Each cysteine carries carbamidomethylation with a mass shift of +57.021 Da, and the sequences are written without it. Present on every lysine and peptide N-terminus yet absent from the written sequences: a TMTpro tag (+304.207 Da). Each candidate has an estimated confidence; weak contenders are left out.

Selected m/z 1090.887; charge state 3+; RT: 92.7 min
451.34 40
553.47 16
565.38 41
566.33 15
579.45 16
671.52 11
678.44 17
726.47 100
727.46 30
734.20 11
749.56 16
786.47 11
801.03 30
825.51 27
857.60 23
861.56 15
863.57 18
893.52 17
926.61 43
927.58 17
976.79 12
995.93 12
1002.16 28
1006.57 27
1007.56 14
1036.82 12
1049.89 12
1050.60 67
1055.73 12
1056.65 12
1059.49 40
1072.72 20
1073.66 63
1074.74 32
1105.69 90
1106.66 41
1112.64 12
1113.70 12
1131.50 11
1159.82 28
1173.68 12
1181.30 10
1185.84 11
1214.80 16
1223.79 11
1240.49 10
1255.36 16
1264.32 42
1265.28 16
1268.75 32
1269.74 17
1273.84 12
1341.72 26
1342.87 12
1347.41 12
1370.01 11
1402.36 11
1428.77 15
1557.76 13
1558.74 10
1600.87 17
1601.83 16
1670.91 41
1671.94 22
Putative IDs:
- ANQQFLVYCEIDGSGN(deam)GWTVFQK: very likely
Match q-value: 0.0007 | Protein: Fibrinogen gamma chain (FGG, P02679) | Observed mass: 3269.639 Da | Residues whose order the peaks leave open: A1-F5, C9-E10, D12-S14, G15-G17
Assignments: 451.34 = y1 | 579.45 = y2 | 726.47 = y3 | 825.51 = y4 | 926.61 = y5 | 1112.64 = y6 | 1341.72 = y9 | 671.52 = y9^2 | 1600.87 = y12 | 801.03 = y12^2 | 857.60 = y13^2 | 1002.16 = y15^2 | 893.52 = b5 | 1006.57 = b6 | 1105.69 = b7 | 1268.75 = b8 | 1557.76 = b10 | 1670.91 = b11 | 1223.79 = b19^2 | 1214.80 = b19-H2O^2 | 1264.32 = b20-H2O^2 | 1428.77 = y10 or b9 | 727.46 = y3+i | 927.58 = y5+i | 1007.56 = b6+i | 1106.66 = b7+i | 1269.74 = b8+i | 1342.87 = y9+i | 1558.74 = b10+i | 1601.83 = y12+i | 1671.94 = b11+i

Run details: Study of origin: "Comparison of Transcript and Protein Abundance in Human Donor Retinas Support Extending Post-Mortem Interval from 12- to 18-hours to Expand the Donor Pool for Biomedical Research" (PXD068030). The biological material was derived from Homo sapiens. Conditions of this sample: material: retina (macular punch inferior to fovea); mixed in multiplex: post-mortem interval 12 h and 18 h, 7 donors; fraction: high pH fraction 30% acetonitrile. Peptides were generated by digestion with trypsin. Data were collected with CID fragmentation on Orbitrap Eclipse. Fragment m/z values are accurate only to about 0.5.